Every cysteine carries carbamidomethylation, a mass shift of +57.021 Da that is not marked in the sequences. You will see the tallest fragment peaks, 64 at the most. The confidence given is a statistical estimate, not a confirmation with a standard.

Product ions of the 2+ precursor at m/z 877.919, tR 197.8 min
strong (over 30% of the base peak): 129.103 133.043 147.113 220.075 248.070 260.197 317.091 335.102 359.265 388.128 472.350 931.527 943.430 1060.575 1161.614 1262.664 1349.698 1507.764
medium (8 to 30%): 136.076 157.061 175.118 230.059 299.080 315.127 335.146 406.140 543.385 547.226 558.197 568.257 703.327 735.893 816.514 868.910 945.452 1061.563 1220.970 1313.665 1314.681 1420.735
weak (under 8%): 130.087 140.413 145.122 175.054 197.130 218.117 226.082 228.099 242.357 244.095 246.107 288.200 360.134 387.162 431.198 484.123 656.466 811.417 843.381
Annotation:
147.113	y(1) +K
260.197	y(2) +L
359.265	y(3) +V
472.350	y(4) +L
543.385	y(5) +A
656.466	y(6) +I
931.527	y(8) +DC
1060.575	y(9) +E
1161.614	y(10) +T
1262.664	y(11) +T
1349.698	y(12) +S
1420.735	y(13) +A
1507.764	y(14) +S
248.070	b(2) +CS
335.102	b(3) +S
406.140	b(4) +A
129.103	y(1)-H2O
130.087	y(1)-NH3
230.059	b(2)-H2O
317.091	b(3)-H2O
388.128	b(4)-H2O
133.043	a(1)
220.075	a(2)
868.910	precursor-H2O^2
228.099	internal-SSA-H2O
246.107	internal-SSA
Top hit: CSSASTTEDCIALVLK
Posterior probability: 0.99
Lower-ranked matches: none close
Molecular formula: C71H123N19O28S2
Theoretical neutral mass: 1753.8226 Da
Matched intensity: 76%
Bonds covered: 13 of 15
Species: Homo sapiens
Measured neutral mass: 1753.823 Da
Residues the ladder does not order: C1-S2, D9-C10

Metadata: The sample was prepared from Homo sapiens. Experimental condition: material: peripheral blood mononuclear cell nuclear extract; treatment: none (nuclear proteome); extract: nuclear extract, FASP digest; method: label-free, SAX fractionation; fraction: SAX pH 8. The peptide ions were fragmented by HCD.